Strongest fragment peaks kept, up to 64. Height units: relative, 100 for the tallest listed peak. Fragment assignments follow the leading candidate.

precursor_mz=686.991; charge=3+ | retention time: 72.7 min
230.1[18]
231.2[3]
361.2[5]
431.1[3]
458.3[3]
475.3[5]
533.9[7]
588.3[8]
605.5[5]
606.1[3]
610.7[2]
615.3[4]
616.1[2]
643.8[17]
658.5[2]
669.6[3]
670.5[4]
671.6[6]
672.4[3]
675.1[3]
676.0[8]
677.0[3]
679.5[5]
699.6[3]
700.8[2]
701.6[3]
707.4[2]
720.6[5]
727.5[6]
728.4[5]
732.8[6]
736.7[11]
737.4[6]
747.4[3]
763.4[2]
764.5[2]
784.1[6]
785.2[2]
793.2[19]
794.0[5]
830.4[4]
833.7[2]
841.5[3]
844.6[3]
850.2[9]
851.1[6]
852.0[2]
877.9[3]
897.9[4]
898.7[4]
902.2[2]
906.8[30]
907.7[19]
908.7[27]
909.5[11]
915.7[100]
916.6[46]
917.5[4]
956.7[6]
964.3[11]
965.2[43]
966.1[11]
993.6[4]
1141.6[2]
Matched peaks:
230.1: y2 +PN
361.2: y3 +M
475.3: y4 +N
588.3: y5 +L
993.6: y8 +YEI
956.7: y16^2+
533.9: b9^2+
736.7: b12^2+ +YEI
793.2: b13^2+ +L
850.2: b14^2+ +N
915.7: b15^2+ +M
964.3: b16^2+ +P
Candidate sequences: {"FNKDQQSAFYEILNMPN": 0.99}
Mods: none | Intensity explained: 36% | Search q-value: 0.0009 | Source protein: Immunoglobulin G-binding protein A (spa, P38507) | Residues whose order the peaks leave open: N2-F9, Y10-I12

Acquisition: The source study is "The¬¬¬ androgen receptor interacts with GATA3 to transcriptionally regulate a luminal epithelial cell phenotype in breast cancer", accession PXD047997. The sample comes from Homo sapiens. Conditions of this sample: material: breast cancer cell line chromatin; extract: chromatin immunoprecipitation (RIME). The digesting enzyme was trypsin. MS instrument: LTQ Orbitrap Velos | fragmentation: CID. Low-resolution MS/MS; allow 0.5 m/z on fragment masses.